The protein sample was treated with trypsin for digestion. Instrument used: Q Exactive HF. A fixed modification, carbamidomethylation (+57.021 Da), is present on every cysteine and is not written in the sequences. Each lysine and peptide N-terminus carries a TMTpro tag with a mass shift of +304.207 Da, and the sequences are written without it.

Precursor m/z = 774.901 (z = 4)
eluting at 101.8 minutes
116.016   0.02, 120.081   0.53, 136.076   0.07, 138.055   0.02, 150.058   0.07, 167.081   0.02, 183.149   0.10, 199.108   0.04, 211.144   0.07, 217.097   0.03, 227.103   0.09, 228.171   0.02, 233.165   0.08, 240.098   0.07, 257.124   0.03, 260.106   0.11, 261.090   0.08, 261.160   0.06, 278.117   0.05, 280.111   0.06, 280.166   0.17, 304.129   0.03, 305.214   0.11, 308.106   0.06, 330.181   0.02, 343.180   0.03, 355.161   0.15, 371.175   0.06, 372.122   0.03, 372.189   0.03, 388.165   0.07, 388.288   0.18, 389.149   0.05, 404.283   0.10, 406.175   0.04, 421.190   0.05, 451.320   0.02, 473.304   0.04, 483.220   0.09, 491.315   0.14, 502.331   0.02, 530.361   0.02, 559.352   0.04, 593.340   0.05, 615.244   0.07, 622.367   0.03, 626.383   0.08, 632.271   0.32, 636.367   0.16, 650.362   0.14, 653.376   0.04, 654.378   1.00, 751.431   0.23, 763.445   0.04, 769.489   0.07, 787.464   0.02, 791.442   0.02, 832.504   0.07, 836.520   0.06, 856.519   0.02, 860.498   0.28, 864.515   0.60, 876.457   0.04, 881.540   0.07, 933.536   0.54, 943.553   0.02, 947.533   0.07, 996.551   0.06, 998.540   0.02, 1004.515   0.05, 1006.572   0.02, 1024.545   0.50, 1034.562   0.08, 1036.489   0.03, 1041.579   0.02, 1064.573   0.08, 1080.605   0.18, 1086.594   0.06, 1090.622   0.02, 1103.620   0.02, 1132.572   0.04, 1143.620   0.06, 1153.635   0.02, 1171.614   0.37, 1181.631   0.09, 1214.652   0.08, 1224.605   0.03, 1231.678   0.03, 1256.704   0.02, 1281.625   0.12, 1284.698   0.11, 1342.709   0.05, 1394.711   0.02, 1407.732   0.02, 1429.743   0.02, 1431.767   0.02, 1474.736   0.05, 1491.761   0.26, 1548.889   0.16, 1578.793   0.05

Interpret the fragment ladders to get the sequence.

The precursor, m/z 774.901 with charge state 4+, has neutral mass 3095.575 Da.

Beginning at water plus a proton (19.018), read the y ions from the C-terminus:
y1 150.058: +131.040 = M
y2 278.117: +128.059 = Q
y3 406.175: +128.058 = Q
y5 632.271: +226.096 = possibly E + P (order not shown)
y6 1064.573: +432.302 = K(+304.21)
y7 1224.605: +160.032 = C(+57.02)
y8 1281.625: +57.020 = G
y9 1394.711: +113.086 = L/I
y10 1491.761: +97.050 = P
y11 1578.793: +87.032 = S
Last y ion to whole peptide (MH+): 1517.79 = residues left unassigned

Reading the b ions from the N-terminus, with a proton (1.007) as the start:
b1 404.283: +403.276 = V with the terminal +304.21
b2 491.315: +87.032 = S
b3 654.378: +163.063 = Y
b4 751.431: +97.053 = P
b5 864.515: +113.084 = L/I
b6 1024.545: +160.030 = C(+57.02)
b7 1171.614: +147.069 = F
b8 1284.698: +113.084 = L/I
b9 1431.767: +147.069 = F

b 1431.767 plus y 1578.793 differs from the neutral mass plus two protons by 87.03 = S

What the steps support is VSYPLCFLFSSPLGCK[gap 226.096]QQM; they leave the rest open. Any L could be I.

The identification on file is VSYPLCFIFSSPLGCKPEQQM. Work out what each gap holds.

The gap of 226.096 is PE, calculated 226.095.
The whole peptide comes to 3095.578 Da, against 3095.575 measured.

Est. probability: 0.99
What each peak is: 120.081 -> imm F; 136.076 -> imm Y; 150.058 -> y1; 183.149 -> int PL-CO; 199.108 -> int PE-CO; 211.144 -> int PL; 227.103 -> int PE; 233.165 -> int FI-CO; 257.124 -> int QQ; 260.106 -> y2-H2O; 261.090 -> y2-NH3; 261.160 -> int FI; 278.117 -> y2; 280.111 -> int CF-CO; 305.214 -> tag ion; 308.106 -> int CF; 355.161 -> int PEQ; 371.175 -> int PLC; 388.165 -> y3-H2O; 389.149 -> y3-NH3; 404.283 -> b1; 406.175 -> y3; 421.190 -> int LCF; 473.304 -> b2-H2O; 483.220 -> int PEQQ; 491.315 -> b2; 530.361 -> int KP; 593.340 -> int CK; 615.244 -> y5-NH3; 626.383 -> a3; 632.271 -> y5; 636.367 -> b3-H2O; 650.362 -> int GCK; 654.378 -> b3; 751.431 -> b4; 763.445 -> int LGCK; 787.464 -> int KPEQ; 836.520 -> a5; 860.498 -> int PLGCK; 864.515 -> b5; 996.551 -> a6; 1024.545 -> b6; 1064.573 -> y6; 1143.620 -> a7; 1171.614 -> b7; 1224.605 -> y7; 1256.704 -> a8; 1281.625 -> y8; 1284.698 -> b8; 1394.711 -> y9; 1431.767 -> b9; 1474.736 -> y10-NH3; 1491.761 -> y10; 1578.793 -> y11